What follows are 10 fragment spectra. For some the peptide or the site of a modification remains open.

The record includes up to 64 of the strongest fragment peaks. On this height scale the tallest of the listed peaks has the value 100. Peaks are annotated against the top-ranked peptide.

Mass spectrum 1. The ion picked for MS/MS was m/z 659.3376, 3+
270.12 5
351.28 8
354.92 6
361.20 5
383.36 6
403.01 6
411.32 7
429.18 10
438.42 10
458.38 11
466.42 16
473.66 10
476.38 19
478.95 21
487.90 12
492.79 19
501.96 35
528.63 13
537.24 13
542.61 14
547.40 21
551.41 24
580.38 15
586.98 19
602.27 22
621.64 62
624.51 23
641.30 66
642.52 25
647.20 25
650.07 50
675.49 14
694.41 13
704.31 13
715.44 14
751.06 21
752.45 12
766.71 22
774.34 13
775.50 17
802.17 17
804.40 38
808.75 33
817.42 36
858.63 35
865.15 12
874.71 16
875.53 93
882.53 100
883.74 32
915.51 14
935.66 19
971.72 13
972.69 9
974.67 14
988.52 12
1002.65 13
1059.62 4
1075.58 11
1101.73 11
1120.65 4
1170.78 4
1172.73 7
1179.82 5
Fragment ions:
| m/z | ion |
|---|---|
| 361.20 | y3 |
| 547.40 | y5 |
| 675.49 | y6 |
| 804.40 | y7 |
| 403.01 | y7 2+ |
| 875.53 | y8 |
| 438.42 | y8 2+ |
| 974.67 | y9 |
| 487.90 | y9 2+ |
| 580.38 | y11 2+ |
| 704.31 | b6 |
| 817.42 | b7 |
| 466.42 | b8 2+ |
| 1002.65 | b9 |
| 501.96 | b9 2+ |
| 1101.73 | b10 |
| 551.41 | b10 2+ |
| 1172.73 | b11 |
| 586.98 | b11 2+ |
| 715.44 | b13 2+ |
| 808.75 | b15 2+ |
| 865.15 | b16 2+ |
| 915.51 | b17 2+ |
| 492.79 | b9-H2O 2+ |
| 458.38 | y4-H2O or b4-H2O |
| 476.38 | y4 or b4 |
| 751.06 | b14 2+ or y14 2+ |
Candidates: {"MN[+0.9840]KTDLINAVAEQADLTK": "probable, 90%"}
Modifications: deamidation on N2
Mass error: -1.1 ppm
Protein: DNA-binding protein HU (hup, Q99U17)
Measured neutral mass: 1974.991 Da

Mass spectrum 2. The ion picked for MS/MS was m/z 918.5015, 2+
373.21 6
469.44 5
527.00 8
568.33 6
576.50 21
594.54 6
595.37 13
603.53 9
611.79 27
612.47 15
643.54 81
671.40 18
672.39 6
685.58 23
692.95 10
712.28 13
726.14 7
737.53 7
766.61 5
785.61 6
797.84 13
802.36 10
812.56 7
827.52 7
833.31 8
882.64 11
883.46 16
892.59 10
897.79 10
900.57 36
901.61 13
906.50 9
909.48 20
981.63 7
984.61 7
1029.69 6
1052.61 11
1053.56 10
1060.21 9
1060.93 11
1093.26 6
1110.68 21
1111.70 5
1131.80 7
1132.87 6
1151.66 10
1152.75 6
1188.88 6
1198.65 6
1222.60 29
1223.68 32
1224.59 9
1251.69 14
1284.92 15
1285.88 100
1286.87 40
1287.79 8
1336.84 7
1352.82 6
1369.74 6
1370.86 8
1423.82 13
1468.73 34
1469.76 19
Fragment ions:
| m/z | ion |
|---|---|
| 373.21 | y3 |
| 737.53 | y6 |
| 981.63 | y8 |
| 1110.68 | y9 |
| 1223.68 | y10 |
| 612.47 | y10 2+ |
| 1336.84 | y11 |
| 1423.82 | y12 |
| 712.28 | y12 2+ |
| 984.61 | b9 |
| 603.53 | y10-H2O 2+ |
| 595.37 | b6-H2O |
| 827.52 | a8 |
| 909.48 | precursor-H2O 2+ |
| 1111.70 | y9 isotope |
| 1224.59 | y10 isotope |
Candidates: {"EIGISLLEEDK[+8.0142]IDFAK[+8.0142]": "secure, 99%"}
Modifications: a heavy SILAC label on K11 and a heavy SILAC label on K16
Mass error: -0.8 ppm
Protein: Phosphoglycerate kinase (pgk, A6QF82)
Measured neutral mass: 1834.988 Da

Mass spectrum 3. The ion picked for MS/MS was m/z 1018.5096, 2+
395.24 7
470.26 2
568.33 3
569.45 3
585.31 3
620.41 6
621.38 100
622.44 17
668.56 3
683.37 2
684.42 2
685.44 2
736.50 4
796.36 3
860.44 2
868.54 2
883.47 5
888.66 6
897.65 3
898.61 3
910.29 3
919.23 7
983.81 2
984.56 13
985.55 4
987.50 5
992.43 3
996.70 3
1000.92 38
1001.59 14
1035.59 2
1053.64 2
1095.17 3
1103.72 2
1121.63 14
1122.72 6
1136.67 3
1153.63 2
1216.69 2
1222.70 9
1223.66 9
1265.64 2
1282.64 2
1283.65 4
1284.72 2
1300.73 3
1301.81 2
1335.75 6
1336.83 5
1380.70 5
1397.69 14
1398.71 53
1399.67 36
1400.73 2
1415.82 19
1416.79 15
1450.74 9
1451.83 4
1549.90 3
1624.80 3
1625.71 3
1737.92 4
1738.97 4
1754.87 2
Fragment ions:
| m/z | ion |
|---|---|
| 395.24 | y3 |
| 621.38 | y5 |
| 736.50 | y6 |
| 883.47 | y7 |
| 984.56 | y8 |
| 1121.63 | y9 |
| 1222.70 | y10 |
| 1335.75 | y11 |
| 668.56 | y11 2+ |
| 1450.74 | y12 |
| 1549.90 | y13 |
| 868.54 | y14 2+ |
| 919.23 | y15 2+ |
| 1153.63 | b10 |
| 1300.73 | b11 |
| 1415.82 | b12 |
| 1754.87 | b15 |
| 1103.72 | y9-H2O |
| 470.26 | b4-NH3 |
| 568.33 | b5-H2O |
| 569.45 | b5-NH3 |
| 683.37 | b6-H2O |
| 684.42 | b6-NH3 |
| 796.36 | b7-H2O |
| 1035.59 | b9-NH3 |
| 1136.67 | b10-NH3 |
| 1282.64 | b11-H2O |
| 1283.65 | b11-NH3 |
| 1397.69 | b12-H2O |
| 1398.71 | b12-NH3 |
| 1624.80 | b14-NH3 |
| 1737.92 | b15-NH3 |
| 622.44 | y5 isotope |
| 985.55 | y8 isotope |
| 1122.72 | y9 isotope |
| 1223.66 | y10 isotope |
| 1284.72 | b11-NH3 isotope |
| 1301.81 | b11 isotope |
| 1336.83 | y11 isotope |
| 1399.67 | b12-NH3 isotope |
| 1416.79 | b12 isotope |
| 1451.83 | y12 isotope |
| 1625.71 | b14-NH3 isotope |
| 1738.97 | b15-NH3 isotope |
Candidates: {"QATWVDLTHTFDPEIPR[+10.0083]": "secure, 99%"}
Modifications: a heavy SILAC label on R17
Mass error: +0.4 ppm
Protein: Uncharacterized protein (NWMN_0347, A0A0H3K6W6)
Measured neutral mass: 2035.005 Da

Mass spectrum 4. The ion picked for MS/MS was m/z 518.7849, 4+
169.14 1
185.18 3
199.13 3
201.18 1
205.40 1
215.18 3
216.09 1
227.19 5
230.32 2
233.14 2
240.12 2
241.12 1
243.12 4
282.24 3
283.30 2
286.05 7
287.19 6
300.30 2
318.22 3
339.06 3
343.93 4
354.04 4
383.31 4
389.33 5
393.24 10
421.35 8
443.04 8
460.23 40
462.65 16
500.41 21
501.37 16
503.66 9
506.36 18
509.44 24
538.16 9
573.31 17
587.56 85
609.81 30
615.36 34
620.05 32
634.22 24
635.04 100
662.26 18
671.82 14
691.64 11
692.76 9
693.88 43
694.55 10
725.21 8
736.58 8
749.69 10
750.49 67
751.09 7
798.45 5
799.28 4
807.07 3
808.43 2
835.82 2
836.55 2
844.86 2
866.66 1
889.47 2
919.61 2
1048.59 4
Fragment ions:
| m/z | ion |
|---|---|
| 185.18 | y1 |
| 300.30 | y2 |
| 460.23 | y3 |
| 573.31 | y4 |
| 227.19 | b2 |
| 693.88 | b12 2+ |
| 750.49 | b13 2+ |
| 807.07 | b14 2+ |
| 282.24 | y2-H2O |
| 506.36 | b9-H2O 2+ |
| 199.13 | a2 |
Candidates: {"ILISSHK[+8.0142]LEDIELIC[+57.0215]DR[+10.0083]": "probable, 90%"}
Modifications: a heavy SILAC label on K7, carbamidomethylation on C15 and a heavy SILAC label on R17
Mass error: +0.1 ppm
Protein: ABC transporter ATP-binding protein (NWMN_1867, A0A0H3K9G3)
Measured neutral mass: 2071.110 Da

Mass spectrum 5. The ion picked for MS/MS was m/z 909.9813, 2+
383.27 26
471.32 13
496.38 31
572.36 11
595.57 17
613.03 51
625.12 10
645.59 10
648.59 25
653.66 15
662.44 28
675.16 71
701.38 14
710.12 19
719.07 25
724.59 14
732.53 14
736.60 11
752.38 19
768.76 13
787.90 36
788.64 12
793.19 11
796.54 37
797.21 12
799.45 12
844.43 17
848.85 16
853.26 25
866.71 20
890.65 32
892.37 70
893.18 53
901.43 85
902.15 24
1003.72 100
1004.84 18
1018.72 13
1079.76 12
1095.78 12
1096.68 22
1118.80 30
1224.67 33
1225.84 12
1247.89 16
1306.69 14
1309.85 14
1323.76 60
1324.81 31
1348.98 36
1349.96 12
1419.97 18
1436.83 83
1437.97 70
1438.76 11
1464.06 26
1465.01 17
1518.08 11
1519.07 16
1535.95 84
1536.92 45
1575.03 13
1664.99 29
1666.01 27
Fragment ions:
| m/z | ion |
|---|---|
| 383.27 | y3 |
| 496.38 | y4 |
| 595.57 | y5 |
| 724.59 | y6 |
| 890.65 | y7 |
| 1003.72 | y8 |
| 1118.80 | y9 |
| 1247.89 | y10 |
| 1348.98 | y11 |
| 675.16 | y11 2+ |
| 732.53 | y12 2+ |
| 796.54 | y13 2+ |
| 853.26 | y14 2+ |
| 471.32 | b4 |
| 572.36 | b5 |
| 701.38 | b6 |
| 1095.78 | b9 |
| 1224.67 | b10 |
| 613.03 | b10 2+ |
| 1323.76 | b11 |
| 662.44 | b11 2+ |
| 1436.83 | b12 |
| 719.07 | b12 2+ |
| 1535.95 | b13 |
| 768.76 | b13 2+ |
| 1664.99 | b14 |
| 799.45 | b7-NH3 |
| 1306.69 | b11-NH3 |
| 901.43 | precursor-H2O 2+ |
| 1004.84 | y8 isotope |
| 1225.84 | b10 isotope |
| 1324.81 | b11 isotope |
| 1349.96 | y11 isotope |
| 1437.97 | b12 isotope |
| 1536.92 | b13 isotope |
| 1666.01 | b14 isotope |
Candidates: {"NIQDTEDLR[+10.0083]EVIVEK[+8.0142]": "secure, 99%"}
Modifications: a heavy SILAC label on R9 and a heavy SILAC label on K15
Mass error: -0.5 ppm
Protein: Signal recognition particle receptor FtsY (ftsY, A0A0H3KG31)
Measured neutral mass: 1817.948 Da

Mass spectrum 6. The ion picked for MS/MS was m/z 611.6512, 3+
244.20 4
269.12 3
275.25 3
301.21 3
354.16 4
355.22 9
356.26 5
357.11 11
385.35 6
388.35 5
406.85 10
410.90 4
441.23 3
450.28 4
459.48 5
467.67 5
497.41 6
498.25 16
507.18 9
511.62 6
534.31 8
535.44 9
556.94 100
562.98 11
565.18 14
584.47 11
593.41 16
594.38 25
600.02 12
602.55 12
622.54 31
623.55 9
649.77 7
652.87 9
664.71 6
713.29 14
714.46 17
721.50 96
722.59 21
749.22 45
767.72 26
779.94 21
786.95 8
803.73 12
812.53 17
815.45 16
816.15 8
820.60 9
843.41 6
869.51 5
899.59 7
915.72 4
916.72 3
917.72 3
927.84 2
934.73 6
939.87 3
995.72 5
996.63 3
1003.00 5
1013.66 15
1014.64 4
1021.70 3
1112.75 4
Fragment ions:
| m/z | ion |
|---|---|
| 275.25 | y3 |
| 388.35 | y4 |
| 535.44 | y5 |
| 622.54 | y6 |
| 721.50 | y7 |
| 820.60 | y8 |
| 410.90 | y8 2+ |
| 934.73 | y9 |
| 1021.70 | y10 |
| 511.62 | y10 2+ |
| 244.20 | b2 |
| 713.29 | b6 |
| 812.53 | b7 |
| 899.59 | b8 |
| 1013.66 | b9 |
| 507.18 | b9 2+ |
| 1112.75 | b10 |
| 556.94 | b10 2+ |
| 779.94 | b14 2+ |
| 815.45 | b15 2+ |
| 355.22 | b3-NH3 |
| 714.46 | b13-H2O 2+ |
| 623.55 | y6 isotope |
| 722.59 | y7 isotope |
| 1014.64 | b9 isotope |
Candidates: {"[+57.0215]-VSQPEDVSNVVSFLAGK": "favoured, 70%"}
Measured neutral mass: 1831.932 Da

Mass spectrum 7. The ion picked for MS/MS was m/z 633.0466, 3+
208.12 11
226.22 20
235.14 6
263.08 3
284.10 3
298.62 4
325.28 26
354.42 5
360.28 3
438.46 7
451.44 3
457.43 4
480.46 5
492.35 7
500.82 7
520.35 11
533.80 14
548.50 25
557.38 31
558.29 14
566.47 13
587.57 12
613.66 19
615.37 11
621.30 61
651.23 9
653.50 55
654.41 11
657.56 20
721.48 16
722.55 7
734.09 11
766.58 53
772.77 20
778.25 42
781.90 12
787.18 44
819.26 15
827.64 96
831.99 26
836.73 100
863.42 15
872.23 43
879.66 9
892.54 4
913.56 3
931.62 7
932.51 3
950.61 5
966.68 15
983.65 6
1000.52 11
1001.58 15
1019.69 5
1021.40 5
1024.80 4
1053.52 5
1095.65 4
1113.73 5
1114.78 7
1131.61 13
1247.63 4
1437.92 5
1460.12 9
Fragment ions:
| m/z | ion |
|---|---|
| 226.22 | y2 |
| 325.28 | y3 |
| 438.46 | y4 |
| 566.47 | y5 |
| 653.50 | y6 |
| 766.58 | y7 |
| 879.66 | y8 |
| 966.68 | y9 |
| 781.90 | y15 2+ |
| 831.99 | y16 2+ |
| 235.14 | b2 |
| 360.28 | b7 2+ |
| 931.62 | b9 |
| 1131.61 | b11 |
| 787.18 | b15 2+ |
| 836.73 | b16 2+ |
| 872.23 | b17 2+ |
| 548.50 | y5-H2O |
| 772.77 | y15-H2O 2+ |
| 457.43 | b9-H2O 2+ |
| 1000.52 | b10-H2O |
| 1001.58 | b10-NH3 |
| 500.82 | b10-H2O 2+ |
| 1113.73 | b11-H2O |
| 1114.78 | b11-NH3 |
| 557.38 | b11-H2O 2+ |
| 657.56 | b13-H2O 2+ |
| 721.48 | b14-H2O 2+ |
| 778.25 | b15-H2O 2+ |
| 827.64 | b16-H2O 2+ |
| 654.41 | y6 isotope |
| 932.51 | b9 isotope |
Candidates: {"AYTAQIAVLSILSQIVAK[+8.0142]": "secure, 99%"}
Modifications: a heavy SILAC label on K18
Mass error: +0.2 ppm
Protein: Glutamine--fructose-6-phosphate aminotransferase [isomerizing] (glmS, P64227)
Measured neutral mass: 1896.118 Da

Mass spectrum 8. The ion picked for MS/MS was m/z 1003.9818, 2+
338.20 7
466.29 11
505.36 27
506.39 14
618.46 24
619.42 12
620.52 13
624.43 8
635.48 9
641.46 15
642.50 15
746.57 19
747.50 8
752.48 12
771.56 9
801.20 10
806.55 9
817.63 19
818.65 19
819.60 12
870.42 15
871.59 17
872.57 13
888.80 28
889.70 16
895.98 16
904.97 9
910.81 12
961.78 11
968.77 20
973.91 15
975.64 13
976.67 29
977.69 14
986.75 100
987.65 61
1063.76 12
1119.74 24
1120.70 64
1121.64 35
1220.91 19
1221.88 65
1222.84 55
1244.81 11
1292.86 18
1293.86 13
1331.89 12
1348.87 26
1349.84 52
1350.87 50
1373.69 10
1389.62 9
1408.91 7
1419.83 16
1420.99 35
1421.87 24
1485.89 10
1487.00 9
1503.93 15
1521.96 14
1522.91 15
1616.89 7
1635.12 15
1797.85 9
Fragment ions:
| m/z | ion |
|---|---|
| 505.36 | y4 |
| 618.46 | y5 |
| 818.65 | y7 |
| 976.67 | y9 |
| 1063.76 | y10 |
| 1120.70 | y11 |
| 1221.88 | y12 |
| 1292.86 | y13 |
| 1349.84 | y14 |
| 1420.99 | y15 |
| 1521.96 | y16 |
| 1389.62 | b16 |
| 871.59 | y8-H2O |
| 1331.89 | y14-H2O |
| 1503.93 | y16-H2O |
| 641.46 | b7-NH3 |
| 870.42 | b10-NH3 |
| 1485.89 | b17-NH3 |
| 1616.89 | b18-NH3 |
| 619.42 | y5 isotope |
| 819.60 | y7 isotope |
| 977.69 | y9 isotope |
| 1121.64 | y11 isotope |
| 1222.84 | y12 isotope |
| 1293.86 | y13 isotope |
| 1350.87 | y14 isotope |
| 1421.87 | y15 isotope |
| 1487.00 | b17-NH3 isotope |
| 1522.91 | y16 isotope |
Candidates: {"LSNGNTAGATGSSAAQ[+0.9840]IMAQR": "probable, 85%"}
Modifications: deamidation on Q16
Mass error: +0.2 ppm
Protein: Probable transglycosylase IsaA (isaA, A6QK59)
Measured neutral mass: 2005.949 Da

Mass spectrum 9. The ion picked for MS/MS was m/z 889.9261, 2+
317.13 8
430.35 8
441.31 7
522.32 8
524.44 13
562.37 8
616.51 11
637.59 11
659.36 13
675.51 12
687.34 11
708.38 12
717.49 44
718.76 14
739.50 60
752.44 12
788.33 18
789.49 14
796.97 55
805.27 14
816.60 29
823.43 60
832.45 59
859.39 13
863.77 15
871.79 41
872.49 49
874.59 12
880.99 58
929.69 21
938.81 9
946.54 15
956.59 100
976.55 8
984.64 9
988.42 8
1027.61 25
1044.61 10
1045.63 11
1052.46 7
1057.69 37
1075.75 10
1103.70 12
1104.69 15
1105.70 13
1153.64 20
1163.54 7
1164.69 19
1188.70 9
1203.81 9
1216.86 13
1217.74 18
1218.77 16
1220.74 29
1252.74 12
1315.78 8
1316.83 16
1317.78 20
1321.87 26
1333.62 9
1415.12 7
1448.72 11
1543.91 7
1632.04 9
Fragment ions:
| m/z | ion |
|---|---|
| 616.51 | y6 |
| 859.39 | y8 |
| 430.35 | y8 2+ |
| 956.59 | y9 |
| 1027.61 | y10 |
| 1164.69 | y11 |
| 739.50 | y14 2+ |
| 796.97 | y15 2+ |
| 832.45 | y16 2+ |
| 752.44 | b7 |
| 823.43 | b8 |
| 1163.54 | b11 |
| 1333.62 | b13 |
| 1448.72 | b14 |
| 1315.78 | b13-H2O |
| 880.99 | precursor-H2O 2+ |
Candidates: {"DAN[+0.9840]GQQHAPGWGLDALK": "probable, 95%"}
Modifications: deamidation on N3
Mass error: -0.4 ppm
Protein: Uncharacterized protein (NWMN_0347, A0A0H3K6W6)
Measured neutral mass: 1777.838 Da

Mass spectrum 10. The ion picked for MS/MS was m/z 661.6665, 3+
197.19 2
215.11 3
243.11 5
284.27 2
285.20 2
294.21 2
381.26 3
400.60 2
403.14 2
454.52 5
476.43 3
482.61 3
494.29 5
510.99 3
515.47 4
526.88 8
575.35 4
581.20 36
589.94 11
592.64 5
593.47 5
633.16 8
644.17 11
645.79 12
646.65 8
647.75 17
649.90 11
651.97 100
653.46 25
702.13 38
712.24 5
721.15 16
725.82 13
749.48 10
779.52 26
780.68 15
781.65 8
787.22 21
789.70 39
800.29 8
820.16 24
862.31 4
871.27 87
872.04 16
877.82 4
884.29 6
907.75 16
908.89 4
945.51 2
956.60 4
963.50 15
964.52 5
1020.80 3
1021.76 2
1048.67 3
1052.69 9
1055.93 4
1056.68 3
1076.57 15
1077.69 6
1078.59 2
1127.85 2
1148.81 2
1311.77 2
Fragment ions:
| m/z | ion |
|---|---|
| 294.21 | y2 |
| 381.26 | y3 |
| 494.29 | y4 |
| 779.52 | y7 |
| 907.75 | y8 |
| 454.52 | y8 2+ |
| 1020.80 | y9 |
| 510.99 | y9 2+ |
| 592.64 | y10 2+ |
| 1311.77 | y11 |
| 721.15 | y12 2+ |
| 789.70 | y13 2+ |
| 871.27 | y14 2+ |
| 581.20 | y14 3+ |
| 243.11 | b2 |
| 800.29 | b6 |
| 963.50 | b7 |
| 1076.57 | b8 |
| 476.43 | y4-H2O |
| 945.51 | b7-H2O |
| 215.11 | a2 |
| 780.68 | y7 isotope |
| 908.89 | y8 isotope |
| 964.52 | b7 isotope |
| 1077.69 | b8 isotope |
Candidates: {"[+26.0157]-SEYHEQYLKDAVLSFK": "favoured, 80%"}
Measured neutral mass: 1981.978 Da

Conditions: Sample origin: Staphylococcus aureus subsp. aureus str. Newman. Protease used: trypsin. Fragment tolerance: 0.5 m/z.